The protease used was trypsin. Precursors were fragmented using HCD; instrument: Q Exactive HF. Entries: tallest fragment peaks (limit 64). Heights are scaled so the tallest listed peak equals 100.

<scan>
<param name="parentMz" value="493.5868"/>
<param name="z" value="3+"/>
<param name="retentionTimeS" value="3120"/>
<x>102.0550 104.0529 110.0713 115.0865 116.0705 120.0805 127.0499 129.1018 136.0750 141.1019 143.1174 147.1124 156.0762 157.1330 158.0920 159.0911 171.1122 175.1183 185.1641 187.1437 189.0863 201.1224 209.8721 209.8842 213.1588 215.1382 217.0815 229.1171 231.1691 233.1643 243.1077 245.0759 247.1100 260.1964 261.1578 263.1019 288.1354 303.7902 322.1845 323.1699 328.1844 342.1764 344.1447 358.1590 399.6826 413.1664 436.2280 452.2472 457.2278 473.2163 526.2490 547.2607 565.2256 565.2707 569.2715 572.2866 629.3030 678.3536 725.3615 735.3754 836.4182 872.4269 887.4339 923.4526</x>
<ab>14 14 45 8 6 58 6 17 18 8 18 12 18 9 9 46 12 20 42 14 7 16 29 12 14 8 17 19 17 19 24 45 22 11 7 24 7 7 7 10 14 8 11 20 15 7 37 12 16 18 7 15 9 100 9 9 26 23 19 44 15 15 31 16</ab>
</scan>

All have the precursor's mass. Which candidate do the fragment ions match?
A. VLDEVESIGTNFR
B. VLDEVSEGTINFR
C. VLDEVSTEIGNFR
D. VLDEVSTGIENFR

The answer is D.

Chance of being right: 0.99
Fragment assignments: 102.0550 (immonium E), 120.0805 (immonium F), 158.0920 (y1-NH3), 175.1183 (y1), 185.1641 (a2), 213.1588 (b2), 322.1845 (y2), 328.1844 (b3), 344.1447 (internal DEV), 358.1590 (internal LDE), 436.2280 (y3), 457.2278 (b4), 547.2607 (y4-H2O), 565.2707 (y4), 678.3536 (y5), 735.3754 (y6), 836.4182 (y7), 923.4526 (y8)